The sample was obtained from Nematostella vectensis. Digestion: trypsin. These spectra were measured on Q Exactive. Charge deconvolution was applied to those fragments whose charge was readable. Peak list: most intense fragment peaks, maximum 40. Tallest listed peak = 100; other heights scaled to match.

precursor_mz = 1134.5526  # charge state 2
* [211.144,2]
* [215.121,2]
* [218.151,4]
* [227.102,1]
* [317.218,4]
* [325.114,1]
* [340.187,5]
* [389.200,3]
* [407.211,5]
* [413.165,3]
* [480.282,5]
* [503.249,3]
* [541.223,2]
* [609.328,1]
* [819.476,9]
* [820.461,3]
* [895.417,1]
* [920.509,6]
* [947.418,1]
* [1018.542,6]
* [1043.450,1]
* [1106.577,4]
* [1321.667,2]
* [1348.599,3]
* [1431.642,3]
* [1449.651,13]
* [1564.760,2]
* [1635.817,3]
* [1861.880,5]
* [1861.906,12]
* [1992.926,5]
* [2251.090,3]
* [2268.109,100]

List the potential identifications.
* KFMPEADQSQWTPLEYVAK | 0.99

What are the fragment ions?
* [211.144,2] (?)
* [215.121,2] (?)
* [218.151,4] (y2)
* [227.102,1] (?)
* [317.218,4] (y3)
* [325.114,1] (?)
* [340.187,5] (internal-PLE)
* [389.200,3] (b3-H2O)
* [407.211,5] (b3)
* [413.165,3] (internal-PEAD)
* [480.282,5] (y4)
* [503.249,3] (internal-PLEY)
* [541.223,2] (internal-PEADQ)
* [609.328,1] (y5)
* [819.476,9] (y7)
* [820.461,3] (?)
* [895.417,1] (?)
* [920.509,6] (y8)
* [947.418,1] (b8)
* [1018.542,6] (?)
* [1043.450,1] (?)
* [1106.577,4] (y9)
* [1321.667,2] (y11)
* [1348.599,3] (b11)
* [1431.642,3] (b12-H2O)
* [1449.651,13] (b12)
* [1564.760,2] (y13)
* [1635.817,3] (y14)
* [1861.880,5] (?)
* [1861.906,12] (y16)
* [1992.926,5] (y17)
* [2251.090,3] (?)
* [2268.109,100] (precursor)

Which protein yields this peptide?
Dihydropteridine reductase (NEMVEDRAFT_v1g242045, A7S0R5), residues 189 to 207.

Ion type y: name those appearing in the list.
y2, y3, y4, y5, y7, y8, y9, y11, y13, y14, y16 and y17.

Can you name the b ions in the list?
b3, b8, b11 and b12.